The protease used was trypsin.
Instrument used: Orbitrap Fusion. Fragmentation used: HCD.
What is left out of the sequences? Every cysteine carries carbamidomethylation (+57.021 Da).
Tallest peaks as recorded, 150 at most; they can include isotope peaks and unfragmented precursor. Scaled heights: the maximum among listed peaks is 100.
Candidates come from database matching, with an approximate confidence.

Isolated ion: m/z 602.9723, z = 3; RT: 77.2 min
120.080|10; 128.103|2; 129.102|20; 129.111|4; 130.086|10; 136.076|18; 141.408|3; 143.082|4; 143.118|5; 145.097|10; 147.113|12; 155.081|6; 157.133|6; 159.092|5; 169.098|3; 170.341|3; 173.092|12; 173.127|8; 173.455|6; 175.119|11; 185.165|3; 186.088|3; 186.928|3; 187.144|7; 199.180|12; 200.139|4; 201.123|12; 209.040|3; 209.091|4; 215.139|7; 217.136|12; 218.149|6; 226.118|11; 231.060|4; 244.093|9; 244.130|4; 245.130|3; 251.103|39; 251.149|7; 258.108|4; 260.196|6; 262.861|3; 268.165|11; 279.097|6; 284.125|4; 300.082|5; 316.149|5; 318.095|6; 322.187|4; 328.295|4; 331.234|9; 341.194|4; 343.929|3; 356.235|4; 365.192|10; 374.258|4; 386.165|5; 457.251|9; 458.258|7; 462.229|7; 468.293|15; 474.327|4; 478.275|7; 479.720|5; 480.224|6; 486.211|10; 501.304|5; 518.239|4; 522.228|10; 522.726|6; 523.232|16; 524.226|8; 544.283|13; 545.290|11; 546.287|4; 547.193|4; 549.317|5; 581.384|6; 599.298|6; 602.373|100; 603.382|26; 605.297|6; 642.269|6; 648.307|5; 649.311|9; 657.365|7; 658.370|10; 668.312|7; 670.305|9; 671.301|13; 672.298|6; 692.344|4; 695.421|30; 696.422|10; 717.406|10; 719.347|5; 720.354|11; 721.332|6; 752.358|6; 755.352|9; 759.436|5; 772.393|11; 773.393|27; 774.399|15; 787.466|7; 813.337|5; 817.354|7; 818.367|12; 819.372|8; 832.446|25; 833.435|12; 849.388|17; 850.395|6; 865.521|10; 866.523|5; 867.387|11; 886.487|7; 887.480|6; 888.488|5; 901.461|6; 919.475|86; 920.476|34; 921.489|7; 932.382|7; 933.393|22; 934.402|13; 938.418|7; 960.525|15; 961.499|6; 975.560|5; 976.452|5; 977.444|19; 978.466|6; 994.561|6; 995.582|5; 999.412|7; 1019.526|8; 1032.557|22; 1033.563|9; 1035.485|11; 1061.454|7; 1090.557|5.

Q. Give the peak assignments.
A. 129.102 y1-H2O+ | 130.086 y1-NH3+ | 136.076 imm(Y) | 147.113 y1+ | 200.139 y2-H2O+ | 201.123 y2-NH3+ | 218.149 y2+ | 251.103 a2+ | 279.097 b2+ | 331.234 y3+ | 468.293 y4+ | 581.384 y5+ | 670.305 b11++ | 695.421 y6+ | 696.422 y6+ isotope | 813.337 b6+ | 865.521 y8+ | 866.523 y8+ isotope | 994.561 y9+ | 999.412 b8+

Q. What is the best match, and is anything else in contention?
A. DYNKYEEGINIHLAK (confidence 99%)
Probably co-isolated: DDSLDLSPQGR [z=2] - 175.119 y1+ | 231.060 b2+ | 457.251 y4+ | 544.283 y5+ | 657.365 y6+ | 772.393 y7+